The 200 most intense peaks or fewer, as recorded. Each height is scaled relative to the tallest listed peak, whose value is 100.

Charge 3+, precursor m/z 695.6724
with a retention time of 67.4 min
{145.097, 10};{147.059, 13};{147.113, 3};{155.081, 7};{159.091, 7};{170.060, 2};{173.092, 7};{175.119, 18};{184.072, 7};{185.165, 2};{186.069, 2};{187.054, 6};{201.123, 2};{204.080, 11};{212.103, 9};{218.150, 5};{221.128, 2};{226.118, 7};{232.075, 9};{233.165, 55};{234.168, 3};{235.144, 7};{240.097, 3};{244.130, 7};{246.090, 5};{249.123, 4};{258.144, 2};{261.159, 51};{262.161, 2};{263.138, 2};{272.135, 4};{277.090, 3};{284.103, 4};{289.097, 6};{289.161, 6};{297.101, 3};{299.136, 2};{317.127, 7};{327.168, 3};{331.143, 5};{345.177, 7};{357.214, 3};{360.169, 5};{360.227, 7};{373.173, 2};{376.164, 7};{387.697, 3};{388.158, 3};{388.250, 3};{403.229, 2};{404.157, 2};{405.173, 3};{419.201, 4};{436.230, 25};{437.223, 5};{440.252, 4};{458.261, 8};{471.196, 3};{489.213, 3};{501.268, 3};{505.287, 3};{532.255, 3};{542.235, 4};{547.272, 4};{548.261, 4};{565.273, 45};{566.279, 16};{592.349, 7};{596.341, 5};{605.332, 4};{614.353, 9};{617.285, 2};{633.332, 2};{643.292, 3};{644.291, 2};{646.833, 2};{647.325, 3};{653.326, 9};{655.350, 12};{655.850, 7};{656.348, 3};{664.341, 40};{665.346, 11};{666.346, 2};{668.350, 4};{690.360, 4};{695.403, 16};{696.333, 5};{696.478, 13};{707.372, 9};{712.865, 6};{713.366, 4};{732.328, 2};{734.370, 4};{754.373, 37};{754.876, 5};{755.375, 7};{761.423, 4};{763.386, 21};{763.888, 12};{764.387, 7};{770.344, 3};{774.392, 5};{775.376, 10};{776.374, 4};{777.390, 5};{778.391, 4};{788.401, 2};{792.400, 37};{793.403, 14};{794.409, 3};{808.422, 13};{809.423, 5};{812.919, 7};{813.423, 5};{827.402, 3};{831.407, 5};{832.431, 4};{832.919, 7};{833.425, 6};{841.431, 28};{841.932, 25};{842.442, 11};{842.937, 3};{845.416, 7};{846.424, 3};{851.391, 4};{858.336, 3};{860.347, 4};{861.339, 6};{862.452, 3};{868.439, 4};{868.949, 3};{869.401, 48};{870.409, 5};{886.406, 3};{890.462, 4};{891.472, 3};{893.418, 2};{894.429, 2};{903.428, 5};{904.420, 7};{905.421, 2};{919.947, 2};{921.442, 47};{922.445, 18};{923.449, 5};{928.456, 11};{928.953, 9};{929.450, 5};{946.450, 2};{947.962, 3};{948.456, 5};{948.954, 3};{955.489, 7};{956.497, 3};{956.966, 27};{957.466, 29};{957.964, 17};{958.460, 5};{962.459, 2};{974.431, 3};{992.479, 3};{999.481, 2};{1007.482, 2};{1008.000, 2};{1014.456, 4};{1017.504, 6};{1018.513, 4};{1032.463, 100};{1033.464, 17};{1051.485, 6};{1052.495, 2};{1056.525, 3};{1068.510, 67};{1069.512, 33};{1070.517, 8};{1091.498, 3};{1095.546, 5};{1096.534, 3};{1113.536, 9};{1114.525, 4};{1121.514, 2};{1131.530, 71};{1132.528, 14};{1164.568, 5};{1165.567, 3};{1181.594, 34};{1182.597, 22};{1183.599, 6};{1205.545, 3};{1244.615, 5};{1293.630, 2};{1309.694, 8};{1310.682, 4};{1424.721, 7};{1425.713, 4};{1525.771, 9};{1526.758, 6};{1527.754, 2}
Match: ATGC(+71.04)GVTDKLFEQVEFNR
Assignment confidence: strong
Molecular formula: C90H141N25O30S; Calculated monoisotopic mass: 2083.9997 Da; Precursor mass error: -2.1 ppm; Bonds covered: 17 of 17; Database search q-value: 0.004; Protein's organism: Segatella baroniae
Identified fragments: 175.119 y1, 289.161 y2, 436.230 y3, 565.273 y4, 664.341 y5, 792.400 y6, 921.442 y7, 1068.510 y8, 1181.594 y9, 1309.694 y10, 655.350 y10 2+, 1424.721 y11, 712.865 y11 2+, 1525.771 y12, 763.386 y12 2+, 812.919 y13 2+, 841.431 y14 2+, 928.456 y15 2+, 956.966 y16 2+, 1007.482 y17 2+, 173.092 b2, 404.157 b4, 904.420 b9, 1017.504 b10, 1164.568 b11, 272.135 y2-NH3, 419.201 y3-NH3, 774.392 y6-H2O, 775.376 y6-NH3, 387.697 y6-H2O 2+, 903.428 y7-H2O, 1051.485 y8-NH3, 646.833 y10-NH3 2+, 754.373 y12-H2O 2+, 832.431 y14-H2O 2+, 832.919 y14-NH3 2+, 919.947 y15-NH3 2+, 947.962 y16-H2O 2+, 948.456 y16-NH3 2+, 155.081 b2-H2O, 212.103 b3-H2O, 542.235 b6-H2O, 643.292 b7-H2O, 886.406 b9-H2O, 145.097 a2, 376.164 a4, 201.123 internal-VT, 204.080 internal-GC(+71.04)-CO, 232.075 internal-GC(+71.04), 233.165 internal-LF-CO, 244.130 internal-DK, 258.144 internal-GVT, 261.159 internal-LF, 289.097 internal-GC(+71.04)G, 327.168 internal-TDK-H2O, 331.143 internal-C(+71.04)GV, 345.177 internal-TDK, 357.214 internal-DKL, 373.173 internal-GVTD, 405.173 internal-FEQ, 458.261 internal-TDKL, 234.168 internal-LF-CO iso1, 262.161 internal-LF iso1, 566.279 y4 iso1, 644.291 b7-H2O iso1, 655.850 y10 2+ iso1, 656.348 y10 2+ iso2, 665.346 y5 iso1, 666.346 y5 iso2, 713.366 y11 2+ iso1, 754.876 y12-H2O 2+ iso1, 755.375 y12-H2O 2+ iso2, 763.888 y12 2+ iso1, 764.387 y12 2+ iso2, 776.374 y6-NH3 iso1, 793.403 y6 iso1, 794.409 y6 iso2, 813.423 y13 2+ iso1, 833.425 y14-NH3 2+ iso1, 841.932 y14 2+ iso1, 905.421 b9 iso1, 922.445 y7 iso1, 923.449 y7 iso2, 928.953 y15 2+ iso1, 929.450 y15 2+ iso2, 948.954 y16-NH3 2+ iso1, 957.466 y16 2+ iso1, 957.964 y16 2+ iso2, 958.460 y16 2+ iso3, 1018.513 b10 iso1, 1052.495 y8-NH3 iso1, 1069.512 y8 iso1, 1070.517 y8 iso2, 1165.567 b11 iso1, 1182.597 y9 iso1, 1183.599 y9 iso2, 1425.713 y11 iso1

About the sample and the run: Sample origin: Segatella baroniae B14. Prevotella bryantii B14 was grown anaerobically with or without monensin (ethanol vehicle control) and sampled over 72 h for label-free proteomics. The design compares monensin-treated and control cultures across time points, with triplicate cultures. Sample conditions: strain: B14; material: cells; medium: M2-B. Proteins were proteolysed with trypsin. Acquisition details: instrument Q Exactive HF, fragmentation HCD.